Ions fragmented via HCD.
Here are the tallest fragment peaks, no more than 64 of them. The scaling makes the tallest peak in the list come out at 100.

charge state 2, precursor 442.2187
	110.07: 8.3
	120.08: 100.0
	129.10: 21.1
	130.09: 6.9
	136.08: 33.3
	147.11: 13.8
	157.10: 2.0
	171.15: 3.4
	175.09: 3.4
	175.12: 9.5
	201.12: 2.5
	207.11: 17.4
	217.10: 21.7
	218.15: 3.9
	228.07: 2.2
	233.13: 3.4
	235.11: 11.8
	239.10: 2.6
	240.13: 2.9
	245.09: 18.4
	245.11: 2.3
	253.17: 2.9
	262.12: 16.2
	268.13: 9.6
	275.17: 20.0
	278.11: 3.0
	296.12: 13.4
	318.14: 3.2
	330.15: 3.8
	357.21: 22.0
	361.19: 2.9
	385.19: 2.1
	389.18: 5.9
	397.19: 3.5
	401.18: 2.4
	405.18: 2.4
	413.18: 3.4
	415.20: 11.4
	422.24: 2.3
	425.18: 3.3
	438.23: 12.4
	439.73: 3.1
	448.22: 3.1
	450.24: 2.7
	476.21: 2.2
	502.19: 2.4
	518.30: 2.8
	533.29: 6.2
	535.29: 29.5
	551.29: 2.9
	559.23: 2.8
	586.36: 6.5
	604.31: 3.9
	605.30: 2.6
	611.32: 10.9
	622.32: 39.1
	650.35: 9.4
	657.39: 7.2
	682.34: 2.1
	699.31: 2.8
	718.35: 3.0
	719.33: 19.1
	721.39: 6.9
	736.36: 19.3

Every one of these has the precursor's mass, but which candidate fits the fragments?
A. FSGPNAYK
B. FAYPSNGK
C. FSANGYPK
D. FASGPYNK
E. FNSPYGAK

E
Match counts for b and y ions: 4 for A, 2 for B, 3 for C, 2 for D and 8 for E.

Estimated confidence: 99%
Annotated peaks: 120.08 (immonium F), 622.32 (y6+), 136.08 (immonium Y), 535.29 (y5+), 129.10 (y1-H2O+), 275.17 (y3+), 736.36 (y7+), 719.33 (y7-NH3+), 245.09 (b2-NH3+), 262.12 (b2+), 147.11 (y1+), 438.23 (y4+), 130.09 (y1-NH3+), 389.18 (internal PYGA), 604.31 (y6-H2O+), 218.15 (y2+), 318.14 (internal PYG), 718.35 (y7-H2O+), 201.12 (y2-NH3+), 405.18 (internal SPYG)